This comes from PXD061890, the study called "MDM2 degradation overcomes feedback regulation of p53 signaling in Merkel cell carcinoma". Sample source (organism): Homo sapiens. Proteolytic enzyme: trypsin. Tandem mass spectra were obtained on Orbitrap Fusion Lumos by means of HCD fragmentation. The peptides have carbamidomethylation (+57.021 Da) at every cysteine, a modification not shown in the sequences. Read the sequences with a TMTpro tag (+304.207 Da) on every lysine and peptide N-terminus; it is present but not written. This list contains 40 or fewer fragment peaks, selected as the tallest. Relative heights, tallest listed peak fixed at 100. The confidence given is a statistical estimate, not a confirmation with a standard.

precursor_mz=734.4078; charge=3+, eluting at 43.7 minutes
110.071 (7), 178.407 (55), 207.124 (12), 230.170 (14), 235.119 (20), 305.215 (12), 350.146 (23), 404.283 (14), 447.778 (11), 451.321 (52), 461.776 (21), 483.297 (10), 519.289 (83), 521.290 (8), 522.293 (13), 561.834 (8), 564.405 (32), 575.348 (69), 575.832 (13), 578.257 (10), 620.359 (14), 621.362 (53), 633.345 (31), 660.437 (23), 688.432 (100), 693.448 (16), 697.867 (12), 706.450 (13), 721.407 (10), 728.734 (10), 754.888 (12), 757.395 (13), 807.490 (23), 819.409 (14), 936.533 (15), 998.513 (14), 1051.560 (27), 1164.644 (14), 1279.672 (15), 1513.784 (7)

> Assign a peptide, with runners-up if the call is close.
VGNLPHDIDENELK (confidence 99%)

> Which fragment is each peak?
mz,ion
688.432,b4
519.289,b7++
575.348,b3
451.321,y1
564.405,y2
633.345,b9++
1051.560,y6
660.437,a4
350.146,internal PHD
807.490,y4
461.776,b6++
235.119,internal PH
693.448,y3
936.533,y5
1279.672,y8
819.409,b12++
1164.644,y7
404.283,b1
757.395,y10++
575.832,b8++
754.888,b11++
305.215,whole tag
697.867,b10++
207.124,internal PH-CO
728.734,precursor-NH3+++
578.257,internal PHDID
1513.784,y10
110.071,H immonium

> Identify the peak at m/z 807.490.
mz=807.490; ion=y4; description=the last 4 residues (NELK), charge 1+

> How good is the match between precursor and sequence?
The error is +1.4 ppm, given a calculated m/z of 734.4068.

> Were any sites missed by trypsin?
Missed cleavages: none.